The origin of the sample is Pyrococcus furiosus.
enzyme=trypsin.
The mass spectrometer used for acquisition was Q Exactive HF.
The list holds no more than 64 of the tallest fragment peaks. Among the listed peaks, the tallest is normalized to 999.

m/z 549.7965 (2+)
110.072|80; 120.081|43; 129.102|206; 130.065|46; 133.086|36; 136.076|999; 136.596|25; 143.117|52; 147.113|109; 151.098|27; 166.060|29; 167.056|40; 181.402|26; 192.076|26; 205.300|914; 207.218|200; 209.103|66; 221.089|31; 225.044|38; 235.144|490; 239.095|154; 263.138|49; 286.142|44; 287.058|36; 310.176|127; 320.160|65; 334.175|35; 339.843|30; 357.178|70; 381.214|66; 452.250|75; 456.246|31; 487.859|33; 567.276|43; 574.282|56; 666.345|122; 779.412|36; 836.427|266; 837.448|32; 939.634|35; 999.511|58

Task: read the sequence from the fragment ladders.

The 2+ precursor ion, m/z 549.7965, has neutral mass 1097.578 Da.

Here is the y series, read from the C-terminus and starting from water plus a proton (19.018):
y1 147.113: +128.095 = K
y2 310.176: +163.063 = Y
y3 381.214: +71.038 = A
y4 452.250: +71.036 = A
y5 567.276: +115.026 = D
y6 666.345: +99.069 = V
y 999.511: +333.166 = a gap that may be F + W (this step gives no order)
MH+ exceeds the last y ion by 99.07, corresponding to V

b ladder from the N-terminus, baseline proton = 1.007:
b2 263.138: +262.131 = a gap that may be V + Y (this step gives no order)
b3 320.160: +57.022 = G

Between the cleavages of b 263.138 and y 999.511, by the precursor mass: 163.06 = Y
Between the cleavages of b 320.160 and y 666.345, by the precursor mass: 113.09 = L/I

We match the spectrum to VYGIVDAAYK, calculated mass 1097.576 Da. Note that the steps do not separate L from I.

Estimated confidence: confident
Fragment ions:
  147.11 y1
  310.18 y2
  381.21 y3
  452.25 y4
  567.28 y5
  666.35 y6
  999.51 y9
  263.14 b2
  320.16 b3
  129.10 y1-H2O
  235.14 a2
  286.14 int VDA
  334.18 int YGI
  357.18 int VDAA
  136.08 imm. Y